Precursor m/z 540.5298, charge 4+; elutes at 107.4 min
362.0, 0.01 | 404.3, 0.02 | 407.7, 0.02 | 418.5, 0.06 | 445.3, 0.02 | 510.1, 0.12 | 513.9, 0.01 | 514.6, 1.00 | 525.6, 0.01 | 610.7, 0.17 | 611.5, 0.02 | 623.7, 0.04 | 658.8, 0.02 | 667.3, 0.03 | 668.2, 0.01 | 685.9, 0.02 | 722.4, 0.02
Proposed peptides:
1) ADGEYWLGLQNMH(cam)LLTLK 0.20
2) ADGEYWLGLQNM(cam)HLLTLK 0.10
3) something else 0.70
Neutral mass: 2158.090 Da
Marked peaks (best match): nothing assigned

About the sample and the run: The sample is from Homo sapiens. Conditions of this sample: material: carotid atherosclerotic plaque tissue; clinical group: carotid atherosclerosis; method: SDS-PAGE in-gel tryptic digest, label-free LC-MS/MS; fraction: gel band 1. The protease used was trypsin. Ions fragmented via CID. Low-resolution MS/MS; allow 0.5 m/z on fragment masses.